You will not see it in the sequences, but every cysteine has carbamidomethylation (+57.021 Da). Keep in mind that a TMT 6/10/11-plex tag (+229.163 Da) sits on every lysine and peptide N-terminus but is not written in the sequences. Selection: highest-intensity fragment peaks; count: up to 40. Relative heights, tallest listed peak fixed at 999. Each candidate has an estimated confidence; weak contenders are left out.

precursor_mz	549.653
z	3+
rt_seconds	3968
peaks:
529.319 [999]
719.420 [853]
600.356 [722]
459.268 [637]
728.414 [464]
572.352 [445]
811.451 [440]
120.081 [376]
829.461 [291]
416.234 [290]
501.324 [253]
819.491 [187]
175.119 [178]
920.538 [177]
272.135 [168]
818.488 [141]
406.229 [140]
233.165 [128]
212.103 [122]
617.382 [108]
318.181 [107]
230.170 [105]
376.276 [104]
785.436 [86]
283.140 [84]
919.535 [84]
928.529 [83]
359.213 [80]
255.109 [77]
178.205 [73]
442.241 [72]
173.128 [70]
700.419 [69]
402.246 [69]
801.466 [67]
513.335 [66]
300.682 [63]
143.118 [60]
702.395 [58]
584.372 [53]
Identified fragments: 175.119 -> y_1 +R | 402.246 -> y_3 +LN | 459.268 -> y_4 +G | 572.352 -> y_5 +L | 719.420 -> y_6 +F | 818.488 -> y_7 +V | 919.535 -> y_8 +T | 359.213 -> b_1 +E | 416.234 -> b_2 +G | 529.319 -> b_3 +I | 600.356 -> b_4 +A | 728.414 -> b_5 +Q | 829.461 -> b_6 +T | 928.529 -> b_7 +V | 272.135 -> y_2-NH3 | 442.241 -> y_4-NH3 | 702.395 -> y_6-NH3 | 801.466 -> y_7-NH3 | 811.451 -> b_6-H2O | 501.324 -> a_3 | 700.419 -> a_5 | 318.181 -> internal FLG | 120.081 -> imm. F | 230.170 -> intact tag
Likeliest peptide: EGIAQTVFLGLNR (confident)
Modifications: only the fixed ones
Molecular formula: C71[13C]4H124N19[15N]O21
Calculated mass: 1645.9354 Da
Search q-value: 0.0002
Neutral mass: 1645.937 Da

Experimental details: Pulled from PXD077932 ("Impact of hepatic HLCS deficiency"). Biological source: Mus musculus. Experimental condition: run type: fraction series; material: liver; genotype: Hlcs floxed; time: 24 h fasted; tmt mix: eGFP-injected control and iCre-injected Hlcs liver knockout; fraction: 11. For digestion, trypsin was used. The measurements used Orbitrap Fusion Lumos as the mass spectrometer and HCD for fragmentation.